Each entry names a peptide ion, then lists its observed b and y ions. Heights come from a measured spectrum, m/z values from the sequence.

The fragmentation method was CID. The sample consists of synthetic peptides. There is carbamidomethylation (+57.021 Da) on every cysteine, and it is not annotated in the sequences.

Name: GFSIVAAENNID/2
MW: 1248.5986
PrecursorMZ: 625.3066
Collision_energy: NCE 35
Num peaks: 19
205.10 1 b2
247.13 8 y2
292.13 2 b3
361.17 3 y3
405.21 9 b4
475.21 19 y4
504.28 25 b5
575.32 37 b6
604.26 100 y5
646.36 41 b7
675.29 29 y6
746.33 52 y7
775.40 25 b8
845.40 22 y8
889.44 5 b9
958.48 3 y9
1003.48 30 b10
1045.52 1 y10
1116.57 8 b11

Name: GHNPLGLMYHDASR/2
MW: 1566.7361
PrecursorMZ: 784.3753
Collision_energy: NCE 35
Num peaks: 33
262.15 2 y2
309.13 12 b3
333.19 7 y3
345.19 1 b7(2+)
406.18 1 b4
440.19 1 y7(2+)
448.22 6 y4
492.24 1 b9(2+)
519.27 5 b5
525.25 1 y9(2+)
576.29 10 b6
581.79 3 y10(2+)
585.27 12 y5
618.28 1 b11(2+)
630.31 13 y11(2+)
653.80 2 b12(2+)
687.34 79 y12(2+)
689.37 18 b7
697.32 8 b13(2+)
748.34 29 y6
755.86 4 y13(2+)
820.41 10 b8
879.38 27 y7
983.48 8 b9
992.46 11 y8
1049.48 32 y9
1120.54 5 b10
1162.57 4 y10
1235.56 10 b11
1259.62 100 y11
1306.60 2 b12
1373.66 18 y12
1393.63 2 b13

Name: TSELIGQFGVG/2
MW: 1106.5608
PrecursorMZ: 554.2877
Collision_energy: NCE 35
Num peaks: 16
175.11 1 y2
189.09 1 b2
232.13 5 y3
318.13 1 b3
379.20 13 y4
431.21 12 b4
507.26 8 y5
544.30 100 b5
564.28 69 y6
601.32 3 b6
677.36 7 y7
729.38 15 b7
790.45 1 y8
876.45 11 b8
919.49 4 y9
933.47 4 b9

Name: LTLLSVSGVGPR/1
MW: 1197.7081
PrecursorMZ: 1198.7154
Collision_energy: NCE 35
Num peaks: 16
428.26 26 y4
441.31 16 b4
485.28 64 y5
528.34 9 b5
572.32 52 y6
627.41 12 b6
671.38 55 y7
714.44 8 b7
758.42 53 y8
771.46 19 b8
870.53 27 b9
871.50 70 y9
927.55 21 b10
984.58 100 y10
1024.60 10 b11
1085.63 29 y11

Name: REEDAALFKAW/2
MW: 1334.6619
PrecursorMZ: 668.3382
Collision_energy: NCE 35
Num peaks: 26
205.10 1 y1
276.13 17 y2
286.15 1 b2
368.21 1 y6(2+)
393.19 1 b7(2+)
404.23 10 y3
415.19 2 b3
461.25 1 y8(2+)
466.73 1 b8(2+)
525.77 1 y9(2+)
530.22 27 b4
530.77 7 b9(2+)
551.30 8 y4
566.29 100 b10(2+)
590.29 1 y10(2+)
601.26 5 b5
672.29 4 b6
735.42 1 y6
785.38 43 b7
806.46 13 y7
921.48 1 y8
932.45 66 b8
1050.53 1 y9
1060.54 24 b9
1131.58 1 b10
1179.57 1 y10

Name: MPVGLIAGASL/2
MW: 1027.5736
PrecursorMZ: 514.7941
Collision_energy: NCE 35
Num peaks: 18
219.13 49 y2
229.10 6 b2
290.17 3 y3
328.17 9 b3
347.19 9 y4
385.19 11 b4
418.23 36 y5
498.27 89 b5
531.31 70 y6
611.36 29 b6
644.40 3 y7
682.40 24 b7
701.42 8 y8
739.42 6 b8
800.49 7 y9
810.45 100 b9
897.49 73 b10
897.54 73 y10

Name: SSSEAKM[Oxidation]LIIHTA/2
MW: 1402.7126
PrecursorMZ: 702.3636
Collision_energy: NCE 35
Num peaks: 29
262.10 1 b3
328.16 23 y3
334.21 1 y6(2+)
369.16 1 b7(2+)
391.15 3 b4
407.73 1 y7(2+)
441.25 12 y4
462.18 6 b5
471.78 3 y8(2+)
482.24 2 b9(2+)
507.29 5 y9(2+)
538.79 2 b10(2+)
554.33 11 y5
590.28 5 b6
607.32 90 b11(2+)
615.33 22 y11(2+)
657.84 100 b12(2+)
658.85 9 y12(2+)
667.41 12 y6
737.31 3 b7
814.45 13 y7
850.40 14 b8
942.54 8 y8
963.48 38 b9
1013.58 14 y9
1076.57 69 b10
1142.62 2 y10
1213.62 2 b11
1229.66 1 y11

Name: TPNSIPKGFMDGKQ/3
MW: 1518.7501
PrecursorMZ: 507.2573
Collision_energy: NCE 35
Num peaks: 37
147.08 7 y1
199.11 15 b2
224.11 1 y4(2+)
275.17 1 y2
313.15 3 b3
332.19 13 y3
363.17 1 y6(2+)
369.71 3 b7(2+)
391.68 6 y7(2+)
398.22 2 b8(2+)
400.18 7 b4
447.22 16 y4
455.73 6 y8(2+)
471.76 16 b9(2+)
513.27 11 b5
537.28 2 b10(2+)
560.79 28 y10(2+)
578.26 13 y5
594.79 23 b11(2+)
604.31 40 y11(2+)
610.32 3 b6
623.30 9 b12(2+)
661.33 100 y12(2+)
687.35 84 b13(2+)
709.86 16 y13(2+)
725.33 3 y6
738.41 4 b7
782.35 13 y7
795.44 2 b8
910.45 1 y8
942.50 1 b9
1007.50 6 y9
1073.54 1 b10
1120.58 1 y10
1188.57 1 b11
1207.61 1 y11
1245.59 1 b12

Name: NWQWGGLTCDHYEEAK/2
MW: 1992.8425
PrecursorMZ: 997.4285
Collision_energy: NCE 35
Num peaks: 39
301.13 4 b2
347.19 3 y3
429.19 20 b3
476.24 5 y4
526.21 1 y8(2+)
615.27 11 b4
633.28 1 y10(2+)
639.30 12 y5
661.79 1 y11(2+)
672.29 6 b5
678.28 1 b11(2+)
690.30 1 y12(2+)
729.31 3 b6
759.81 1 b12(2+)
776.36 27 y6
783.34 12 y13(2+)
824.34 3 b13(2+)
842.39 7 b7
847.37 20 y14(2+)
888.86 4 b14(2+)
891.38 12 y7
924.38 7 b15(2+)
940.41 24 y15(2+)
943.44 3 b8
1051.41 24 y8
1103.47 2 b9
1152.46 50 y9
1218.50 8 b10
1265.55 13 y10
1322.57 35 y11
1355.56 12 b11
1379.59 100 y12
1518.62 12 b12
1565.67 75 y13
1647.66 12 b13
1693.73 6 y14
1776.71 19 b14
1847.74 7 b15
1879.81 1 y15

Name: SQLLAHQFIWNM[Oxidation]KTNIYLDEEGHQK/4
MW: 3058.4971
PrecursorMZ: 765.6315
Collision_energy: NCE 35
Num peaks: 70
216.10 2 b2
235.13 1 y4(2+)
243.12 4 y6(3+)
275.17 3 y2
281.46 1 y7(3+)
319.15 3 y8(3+)
325.68 1 b6(2+)
329.18 11 b3
364.17 3 y6(2+)
411.20 3 y10(3+)
412.23 3 y3
421.69 10 y7(2+)
442.27 10 b4
449.22 8 y11(3+)
463.25 7 b8(2+)
469.25 18 y4
482.90 3 y12(3+)
513.30 5 b5
519.79 9 b9(2+)
525.60 4 y13(3+)
538.61 6 b13(3+)
559.76 8 y9(2+)
572.30 3 b14(3+)
574.61 8 y14(3+)
598.29 18 y5
610.31 4 b15(3+)
648.00 14 b16(3+)
650.36 12 b6
669.85 6 b11(2+)
673.32 21 y11(2+)
674.65 18 y16(3+)
702.36 26 b17(3+)
712.35 30 y17(3+)
727.34 15 y6
740.05 17 b18(3+)
778.40 3 b19(3+)
778.42 3 b7
804.05 9 y19(3+)
807.42 13 b13(2+)
821.41 5 b20(3+)
842.36 32 y7
861.41 5 y14(2+)
864.42 7 b21(3+)
883.43 4 b22(3+)
911.11 74 y22(3+)
914.96 25 b15(2+)
918.43 21 y15(2+)
925.49 20 b8
948.81 100 y23(3+)
955.45 42 y8
971.50 83 b16(2+)
971.80 83 b24(3+)
991.50 5 y24(3+)
1011.47 26 y16(2+)
1038.57 28 b9
1053.04 28 b17(2+)
1068.01 1 y17(2+)
1109.58 6 b18(2+)
1118.51 15 y9
1205.58 7 y19(2+)
1224.65 9 b10
1231.60 1 y10
1231.61 1 b20(2+)
1309.63 2 y21(2+)
1345.64 3 y11
1393.17 1 b23(2+)
1446.69 1 y12
1485.73 1 b12
1486.74 4 y24(2+)
1613.83 1 b13